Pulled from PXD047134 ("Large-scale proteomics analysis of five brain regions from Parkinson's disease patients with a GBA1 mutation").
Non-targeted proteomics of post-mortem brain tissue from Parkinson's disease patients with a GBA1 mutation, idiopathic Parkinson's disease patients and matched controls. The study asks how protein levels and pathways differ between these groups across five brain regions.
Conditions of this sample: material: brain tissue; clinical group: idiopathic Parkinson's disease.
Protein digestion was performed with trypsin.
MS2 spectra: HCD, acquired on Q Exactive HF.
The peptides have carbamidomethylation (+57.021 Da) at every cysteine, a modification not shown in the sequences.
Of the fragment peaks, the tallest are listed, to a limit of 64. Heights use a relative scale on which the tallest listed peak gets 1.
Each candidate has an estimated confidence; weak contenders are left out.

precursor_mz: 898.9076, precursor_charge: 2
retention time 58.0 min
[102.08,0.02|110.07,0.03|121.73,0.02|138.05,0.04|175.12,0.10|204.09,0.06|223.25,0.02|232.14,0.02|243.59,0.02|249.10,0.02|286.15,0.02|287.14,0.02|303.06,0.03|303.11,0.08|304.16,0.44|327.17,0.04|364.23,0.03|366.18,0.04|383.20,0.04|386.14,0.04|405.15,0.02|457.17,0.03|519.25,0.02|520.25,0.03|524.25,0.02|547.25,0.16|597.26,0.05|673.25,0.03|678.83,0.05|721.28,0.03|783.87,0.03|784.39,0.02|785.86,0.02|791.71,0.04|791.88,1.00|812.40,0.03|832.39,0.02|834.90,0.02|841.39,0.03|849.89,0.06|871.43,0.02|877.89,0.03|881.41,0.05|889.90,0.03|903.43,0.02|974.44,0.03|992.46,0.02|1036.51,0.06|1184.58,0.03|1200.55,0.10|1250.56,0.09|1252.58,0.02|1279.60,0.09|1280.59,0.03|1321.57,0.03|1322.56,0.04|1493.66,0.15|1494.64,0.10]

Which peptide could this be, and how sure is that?
1) [Acetyl]-GDPERPEAAGLDQDER, probability 0.99

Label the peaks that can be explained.
y14(2+) (791.88) | y2 (304.16) | y4 (547.25) | b14 (1493.66) | y11 (1200.55) | y1 (175.12) | b12 (1250.56) | y12(2+) (678.83) | b5 (597.26) | internal-PER (383.20) | y9 (974.44) | parent-H2O(2+) (889.90) | y7 (832.39) | y8 (903.43) | y2-H2O (286.15) | y2-NH3 (287.14)

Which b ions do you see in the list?
b5, b12 and b14.